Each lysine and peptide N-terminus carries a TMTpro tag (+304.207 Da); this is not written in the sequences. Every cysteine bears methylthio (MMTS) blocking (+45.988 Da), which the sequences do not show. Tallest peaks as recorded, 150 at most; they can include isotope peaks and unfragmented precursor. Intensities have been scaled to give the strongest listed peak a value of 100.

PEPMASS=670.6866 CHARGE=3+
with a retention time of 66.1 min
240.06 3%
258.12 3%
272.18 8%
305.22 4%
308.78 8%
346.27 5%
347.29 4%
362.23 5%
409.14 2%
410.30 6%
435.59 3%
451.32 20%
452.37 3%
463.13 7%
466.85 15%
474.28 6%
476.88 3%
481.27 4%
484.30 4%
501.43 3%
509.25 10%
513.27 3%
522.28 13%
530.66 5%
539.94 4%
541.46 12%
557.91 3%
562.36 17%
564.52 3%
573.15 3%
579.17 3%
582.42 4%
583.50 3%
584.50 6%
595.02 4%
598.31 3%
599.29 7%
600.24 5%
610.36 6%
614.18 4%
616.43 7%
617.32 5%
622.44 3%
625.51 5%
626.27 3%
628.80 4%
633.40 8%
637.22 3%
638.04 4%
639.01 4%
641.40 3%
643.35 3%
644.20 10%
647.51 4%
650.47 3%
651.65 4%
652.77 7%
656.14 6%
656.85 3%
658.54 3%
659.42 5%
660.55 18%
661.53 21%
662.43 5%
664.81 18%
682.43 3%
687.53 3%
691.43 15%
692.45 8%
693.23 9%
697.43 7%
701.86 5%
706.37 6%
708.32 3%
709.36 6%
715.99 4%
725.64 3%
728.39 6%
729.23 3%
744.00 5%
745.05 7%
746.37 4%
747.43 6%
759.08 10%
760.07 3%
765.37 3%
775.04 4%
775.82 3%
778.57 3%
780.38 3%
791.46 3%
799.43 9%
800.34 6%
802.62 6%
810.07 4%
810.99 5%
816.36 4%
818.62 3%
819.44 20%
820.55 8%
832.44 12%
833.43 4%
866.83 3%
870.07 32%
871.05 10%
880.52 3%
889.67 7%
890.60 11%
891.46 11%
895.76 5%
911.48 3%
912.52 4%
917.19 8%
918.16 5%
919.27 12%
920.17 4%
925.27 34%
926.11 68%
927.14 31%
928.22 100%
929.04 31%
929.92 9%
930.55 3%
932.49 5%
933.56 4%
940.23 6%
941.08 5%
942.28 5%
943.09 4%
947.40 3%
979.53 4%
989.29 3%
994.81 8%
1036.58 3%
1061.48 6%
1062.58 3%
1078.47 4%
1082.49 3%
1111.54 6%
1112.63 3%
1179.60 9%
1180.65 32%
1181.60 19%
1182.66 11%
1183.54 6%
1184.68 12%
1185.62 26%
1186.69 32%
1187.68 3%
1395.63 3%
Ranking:
* SAVEQLCLAESTRPR [secure, 99%]
Mods: only the fixed ones
Error: +1.0 ppm
Explained intensity: 17%
Source protein: Pleckstrin homology domain-containing family A member 5 (PLEKHA5, Q9HAU0)
Interpreted peaks: [(272.18, "y2"), (616.43, "y5"), (308.78, "y5(2+)"), (816.36, "y7"), (1078.47, "y9"), (660.55, "y11(2+)"), (562.36, "b3"), (691.43, "b4"), (819.44, "b5"), (932.49, "b6"), (466.85, "b6(2+)"), (541.46, "b7(2+)"), (870.07, "b13(2+)"), (799.43, "y7-17"), (664.81, "parent-18(3+)"), (692.45, "b4 iso1"), (800.34, "y7-17 iso1"), (820.55, "b5 iso1")]

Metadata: Taxon: Homo sapiens. Sample conditions: strain: neuroblastoma cell line expressing inducible ALK-BirA*; material: cells; extract: streptavidin pull-down of biotinylated proteins. The protein sample was treated with trypsin for digestion. Setup: Orbitrap Fusion Lumos, CID. The fragment scans are low resolution (about ±0.5 m/z).